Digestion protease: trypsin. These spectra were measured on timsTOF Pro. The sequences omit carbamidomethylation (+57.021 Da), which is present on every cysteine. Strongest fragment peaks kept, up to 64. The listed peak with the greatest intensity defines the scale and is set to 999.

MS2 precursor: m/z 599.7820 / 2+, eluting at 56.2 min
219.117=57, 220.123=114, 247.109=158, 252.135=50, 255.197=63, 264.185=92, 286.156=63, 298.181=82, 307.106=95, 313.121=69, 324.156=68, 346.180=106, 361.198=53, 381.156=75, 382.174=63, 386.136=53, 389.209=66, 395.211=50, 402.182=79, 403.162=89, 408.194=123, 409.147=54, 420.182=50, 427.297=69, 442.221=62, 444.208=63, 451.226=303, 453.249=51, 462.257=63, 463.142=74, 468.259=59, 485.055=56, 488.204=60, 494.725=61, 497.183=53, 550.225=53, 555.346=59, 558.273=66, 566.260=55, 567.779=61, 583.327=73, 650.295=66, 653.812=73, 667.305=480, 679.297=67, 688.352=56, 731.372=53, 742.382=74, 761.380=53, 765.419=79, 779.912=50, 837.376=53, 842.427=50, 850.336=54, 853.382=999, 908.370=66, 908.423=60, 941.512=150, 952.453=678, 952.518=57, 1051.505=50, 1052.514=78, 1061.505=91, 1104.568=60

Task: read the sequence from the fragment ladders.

For the precursor at m/z 599.7820 in charge state 2+, the neutral mass is 1197.549 Da.

y-ion series, C-terminus onward, starting at 19.018 (water plus a proton):
y(n) 451.226: +432.208 = a stretch of undetermined residues
y(n) 566.260: +115.034 = D
y(n) 667.305: +101.045 = T
y(n) 853.382: +186.077 = W
y(n) 952.453: +99.071 = V
y(n) 1051.505: +99.052 = V
Gap from the last y ion to MH+: 147.05 = M(+15.99)

b series, reading in from the N-terminus, initial value a proton (1.007):
b2 247.109: +246.102 = maybe M(+15.99) + V; order not shown
b3 346.180: +99.071 = V

Sequence with mass gaps: M(+15.99)VVWTD[432.208 Da].

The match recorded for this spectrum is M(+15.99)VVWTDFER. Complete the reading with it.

The gap of 432.208 is FER, calculated 432.212.
The peptide's calculated mass is 1197.549 Da.

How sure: 99%
Fragment ions: 451.226: y3 | 566.260: y4 | 667.305: y5 | 853.382: y6 | 952.453: y7 | 1051.505: y8 | 247.109: b2 | 346.180: b3 | 286.156: y2-18 | 468.259: b4-64 | 219.117: a2 | 567.779: parent-64(2+) | 403.162: internal WTD